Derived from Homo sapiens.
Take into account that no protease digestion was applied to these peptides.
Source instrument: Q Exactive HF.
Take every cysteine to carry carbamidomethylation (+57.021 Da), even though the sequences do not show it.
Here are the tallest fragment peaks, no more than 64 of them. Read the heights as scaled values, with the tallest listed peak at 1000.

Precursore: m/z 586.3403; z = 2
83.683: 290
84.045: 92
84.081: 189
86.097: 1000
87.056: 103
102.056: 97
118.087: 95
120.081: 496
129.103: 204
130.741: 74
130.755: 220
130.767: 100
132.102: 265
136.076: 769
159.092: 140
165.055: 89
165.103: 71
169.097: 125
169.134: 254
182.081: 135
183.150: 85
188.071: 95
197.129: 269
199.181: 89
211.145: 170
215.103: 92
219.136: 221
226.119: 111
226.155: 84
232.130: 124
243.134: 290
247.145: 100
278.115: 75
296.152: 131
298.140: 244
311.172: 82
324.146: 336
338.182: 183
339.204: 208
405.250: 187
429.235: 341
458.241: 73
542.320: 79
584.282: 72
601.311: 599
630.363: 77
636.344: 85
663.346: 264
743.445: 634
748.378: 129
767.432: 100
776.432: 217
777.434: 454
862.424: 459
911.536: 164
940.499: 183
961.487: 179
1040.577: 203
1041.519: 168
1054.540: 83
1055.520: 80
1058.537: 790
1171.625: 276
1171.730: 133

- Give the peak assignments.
  - 132.102: y1
- 429.235: y4
- 542.320: y5
- 767.432: y7
- 405.250: b3
- 630.363: b5
- 743.445: b6
- 911.536: b8
- 1040.577: b9
- 243.134: y2-H2O
- 298.140: int(PAE)
- 339.204: int(PQL)
- 84.045: Imm-E-H2O
- 84.081: Imm-K-NH3
- 86.097: Imm-L/I
- 102.056: Imm-E
- 136.076: Imm-Y

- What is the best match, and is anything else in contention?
  KLYPQLPAEI - 99%

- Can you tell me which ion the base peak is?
  The ion observed at m/z 86.097 is Imm-L/I. It represents the immonium ion of leucine or isoleucine.